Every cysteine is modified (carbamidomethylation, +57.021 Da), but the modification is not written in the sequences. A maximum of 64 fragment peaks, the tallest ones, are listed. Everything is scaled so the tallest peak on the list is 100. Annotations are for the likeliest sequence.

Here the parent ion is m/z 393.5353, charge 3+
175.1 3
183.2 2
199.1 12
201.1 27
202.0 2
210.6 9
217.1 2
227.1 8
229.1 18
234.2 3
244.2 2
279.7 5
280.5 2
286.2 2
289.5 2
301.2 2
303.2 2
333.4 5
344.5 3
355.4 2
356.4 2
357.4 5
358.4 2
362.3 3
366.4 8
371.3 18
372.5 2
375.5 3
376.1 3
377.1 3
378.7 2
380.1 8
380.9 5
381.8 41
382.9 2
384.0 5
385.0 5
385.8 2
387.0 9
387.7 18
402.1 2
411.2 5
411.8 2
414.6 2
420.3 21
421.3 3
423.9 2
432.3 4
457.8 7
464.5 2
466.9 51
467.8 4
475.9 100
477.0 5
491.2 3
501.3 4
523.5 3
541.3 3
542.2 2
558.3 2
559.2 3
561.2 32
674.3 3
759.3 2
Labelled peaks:
y2+ 234.2
y3+ 333.4
y4+ 420.3
y4++ 210.6
y5+ 491.2
y9++ 475.9
b2+ 229.1
b7+ 759.3
b8++ 423.9
y9-H2O++ 466.9
b7-H2O++ 371.3
a2+ 201.1
p-H2O+++ 387.7
y4+ isotope 421.3
Peptide call: DLEKDSASVSK
Confidence: 99%
Modified residues: none; Formula: C48H83N13O21; Bonds covered: 5 of 10; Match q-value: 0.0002; Stretches of unproven order: D1-L2, E3-S6, S10-K11

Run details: Sample: Magallana gigas. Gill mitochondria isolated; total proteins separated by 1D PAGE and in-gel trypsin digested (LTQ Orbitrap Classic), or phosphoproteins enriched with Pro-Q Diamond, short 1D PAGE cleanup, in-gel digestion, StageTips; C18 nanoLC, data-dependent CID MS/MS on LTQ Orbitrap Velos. The sample: material: gill mitochondria; extract: phosphoprotein-enriched mitochondrial proteins. Digest: trypsin. Expect fragment mass errors of up to 0.5 m/z.